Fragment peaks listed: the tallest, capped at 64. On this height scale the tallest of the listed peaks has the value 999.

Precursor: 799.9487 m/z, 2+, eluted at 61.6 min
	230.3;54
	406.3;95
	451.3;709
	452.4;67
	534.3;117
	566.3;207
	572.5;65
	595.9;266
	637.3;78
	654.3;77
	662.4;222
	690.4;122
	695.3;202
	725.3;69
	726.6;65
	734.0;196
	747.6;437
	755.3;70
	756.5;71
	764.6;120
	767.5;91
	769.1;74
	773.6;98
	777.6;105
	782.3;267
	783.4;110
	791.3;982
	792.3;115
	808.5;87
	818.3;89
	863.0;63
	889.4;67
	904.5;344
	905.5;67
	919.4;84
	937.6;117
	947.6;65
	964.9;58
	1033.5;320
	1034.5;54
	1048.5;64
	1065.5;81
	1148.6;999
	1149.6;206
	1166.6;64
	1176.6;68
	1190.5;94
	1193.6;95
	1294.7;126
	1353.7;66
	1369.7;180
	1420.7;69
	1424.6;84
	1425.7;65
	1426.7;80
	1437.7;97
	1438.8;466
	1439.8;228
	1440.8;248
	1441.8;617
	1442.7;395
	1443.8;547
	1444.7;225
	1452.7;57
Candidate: (+304.21)-TQQEIEDK(+304.21) - 99%
Molecular formula: C56[13C]14H117N13[15N]4O24
Matched intensity: 36%
Observed mass: 1597.883 Da
Stretches of unproven order: none
Fragment ions: y1 at 451.3, y2 at 566.3, y3 at 695.3, y4 at 808.5, y5 at 937.6, y6 at 1065.5, y7 at 1193.6, b1 at 406.3, b2 at 534.3, b3 at 662.4, b5 at 904.5, b6 at 1033.5, b7 at 1148.6, y5-18 at 919.4, y6-17 at 1048.5, y7-17 at 1176.6, y1 M+1 at 452.4, b5 M+1 at 905.5, b6 M+1 at 1034.5, b7 M+1 at 1149.6

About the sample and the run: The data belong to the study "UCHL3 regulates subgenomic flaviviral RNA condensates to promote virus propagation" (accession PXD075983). Organism: Homo sapiens. The digesting enzyme was trypsin. Mass spectrometer Q Exactive HF, fragmentation CID. Fragment m/z values are accurate only to about 0.5.